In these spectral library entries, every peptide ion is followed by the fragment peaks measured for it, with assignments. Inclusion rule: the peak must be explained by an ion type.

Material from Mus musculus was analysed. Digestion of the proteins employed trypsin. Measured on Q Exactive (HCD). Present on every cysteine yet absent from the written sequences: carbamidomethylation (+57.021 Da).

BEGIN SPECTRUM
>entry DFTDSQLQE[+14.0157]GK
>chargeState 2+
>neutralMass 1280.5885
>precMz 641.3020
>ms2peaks
1) 120.081;33 [imm(F)]
2) 129.102;62 [y1-H2O]
3) 130.087;7 [y1-NH3]
4) 147.113;11 [y1]
5) 204.134;17 [y2]
6) 216.098;8 [internal-SQ]
7) 235.108;100 [a2]
8) 242.150;7 [internal-QL]
9) 263.103;18 [b2]
10) 329.182;17 [y3-H2O]
11) 331.124;4 [internal-DSQ]
12) 346.136;4 [b3-H2O]
13) 347.192;16 [y3]
14) 457.241;11 [y4-H2O]
15) 458.225;16 [y4-NH3]
16) 475.250;11 [y4]
17) 588.336;15 [y5]
18) 699.369;4 [y6-NH3]
19) 803.426;14 [y7]
20) 918.451;11 [y8]
21) 1019.502;13 [y9]
END SPECTRUM
Assignment confidence: 0.90